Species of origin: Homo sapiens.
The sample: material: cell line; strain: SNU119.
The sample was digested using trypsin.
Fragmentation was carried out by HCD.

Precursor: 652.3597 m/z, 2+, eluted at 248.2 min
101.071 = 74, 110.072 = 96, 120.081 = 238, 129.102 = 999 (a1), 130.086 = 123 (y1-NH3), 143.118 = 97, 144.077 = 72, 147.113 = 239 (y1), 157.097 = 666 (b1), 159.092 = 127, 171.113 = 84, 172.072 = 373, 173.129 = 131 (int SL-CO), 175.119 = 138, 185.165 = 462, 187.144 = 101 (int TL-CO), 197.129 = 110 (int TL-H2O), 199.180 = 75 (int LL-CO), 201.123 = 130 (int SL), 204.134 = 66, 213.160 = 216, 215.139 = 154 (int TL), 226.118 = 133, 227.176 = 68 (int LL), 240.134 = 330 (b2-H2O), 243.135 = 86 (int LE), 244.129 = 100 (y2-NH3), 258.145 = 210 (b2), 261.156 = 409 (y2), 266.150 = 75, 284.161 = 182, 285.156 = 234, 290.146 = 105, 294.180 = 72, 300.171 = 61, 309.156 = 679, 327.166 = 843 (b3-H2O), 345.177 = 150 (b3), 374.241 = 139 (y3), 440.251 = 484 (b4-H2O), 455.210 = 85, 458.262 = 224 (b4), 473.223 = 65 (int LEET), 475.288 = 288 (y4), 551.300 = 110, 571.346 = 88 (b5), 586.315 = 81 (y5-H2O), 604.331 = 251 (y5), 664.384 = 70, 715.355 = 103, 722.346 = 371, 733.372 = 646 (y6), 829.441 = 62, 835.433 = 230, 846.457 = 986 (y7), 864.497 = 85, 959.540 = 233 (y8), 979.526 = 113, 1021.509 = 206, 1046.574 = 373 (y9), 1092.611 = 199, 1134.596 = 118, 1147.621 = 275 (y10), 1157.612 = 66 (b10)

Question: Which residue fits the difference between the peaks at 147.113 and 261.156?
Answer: A difference of 114.043 is observed; it matches asparagine (N), residue mass 114.043.

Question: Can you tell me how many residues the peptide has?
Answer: Its length is 11 residues.

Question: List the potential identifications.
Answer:
1) [Carbamyl]-LTSLLEETLNK: confident, 99%

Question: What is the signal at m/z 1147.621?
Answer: The signal at m/z 1147.621 corresponds to y10, namely the last 10 residues (TSLLEETLNK), charge 1+.